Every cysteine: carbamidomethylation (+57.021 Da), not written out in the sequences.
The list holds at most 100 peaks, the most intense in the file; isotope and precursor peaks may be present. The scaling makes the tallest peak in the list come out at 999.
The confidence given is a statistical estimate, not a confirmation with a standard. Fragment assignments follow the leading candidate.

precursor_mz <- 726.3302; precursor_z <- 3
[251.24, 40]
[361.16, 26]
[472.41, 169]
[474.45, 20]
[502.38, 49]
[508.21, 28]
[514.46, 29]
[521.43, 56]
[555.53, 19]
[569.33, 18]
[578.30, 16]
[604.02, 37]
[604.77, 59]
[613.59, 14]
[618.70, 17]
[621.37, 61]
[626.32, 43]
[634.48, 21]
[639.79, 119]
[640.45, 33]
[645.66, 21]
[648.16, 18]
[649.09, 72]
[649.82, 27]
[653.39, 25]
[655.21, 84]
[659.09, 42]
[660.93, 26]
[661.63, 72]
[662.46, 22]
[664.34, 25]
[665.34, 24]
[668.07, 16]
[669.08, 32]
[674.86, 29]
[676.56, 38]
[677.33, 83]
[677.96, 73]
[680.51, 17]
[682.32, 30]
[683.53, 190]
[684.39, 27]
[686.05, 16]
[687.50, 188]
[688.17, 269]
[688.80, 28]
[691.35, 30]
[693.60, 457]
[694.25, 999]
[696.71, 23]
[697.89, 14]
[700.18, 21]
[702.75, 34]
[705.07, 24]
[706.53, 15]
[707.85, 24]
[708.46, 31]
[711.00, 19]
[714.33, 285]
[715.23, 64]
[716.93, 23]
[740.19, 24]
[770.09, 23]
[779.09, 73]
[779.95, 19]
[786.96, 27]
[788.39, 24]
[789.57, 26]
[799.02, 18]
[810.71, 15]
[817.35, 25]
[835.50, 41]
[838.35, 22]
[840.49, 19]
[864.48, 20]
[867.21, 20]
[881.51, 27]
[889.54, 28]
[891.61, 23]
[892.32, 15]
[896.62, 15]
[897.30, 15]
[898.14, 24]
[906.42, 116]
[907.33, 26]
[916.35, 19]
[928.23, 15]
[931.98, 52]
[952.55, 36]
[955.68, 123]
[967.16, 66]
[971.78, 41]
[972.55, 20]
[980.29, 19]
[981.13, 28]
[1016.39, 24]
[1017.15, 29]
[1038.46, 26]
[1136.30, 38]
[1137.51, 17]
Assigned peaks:
| m/z | ion |
|---|---|
| 502.38 | y5 |
| 714.33 | y7 +PD |
| 881.51 | y8 +S(+79.97) |
| 952.55 | y9 +A |
| 835.50 | y15++ |
| 251.24 | b2 +HL |
| 508.21 | b4 +QE |
| 621.37 | b5 +I |
| 472.41 | b8-H3PO4++ |
| 639.79 | b11-H2O++ |
| 683.53 | b12-H3PO4++ |
| 789.57 | b14-H3PO4++ |
| 967.16 | b18-H3PO4++ |
| 693.60 | prec-H3PO4+++ |
| 715.23 | y7 isotope |
Candidate: HLQEIPRS(+79.97)PSAS(+79.97)PDNGIAK [55%]; or HLQEIPRS(+79.97)PS(+79.97)ASPDNGIAK [45%]
Localization is not certain.
Neutral mass: 2175.969 Da

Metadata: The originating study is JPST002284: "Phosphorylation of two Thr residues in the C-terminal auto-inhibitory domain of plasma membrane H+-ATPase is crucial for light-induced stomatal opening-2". In terms of species, the sample is from Arabidopsis thaliana. Experimental condition: material: guard cell protoplasts; extract: phosphopeptide enrichment (HAMMOC titania). Enzyme used for proteolysis: trypsin. Run on LTQ Orbitrap. Low-resolution MS/MS; allow 0.5 m/z on fragment masses.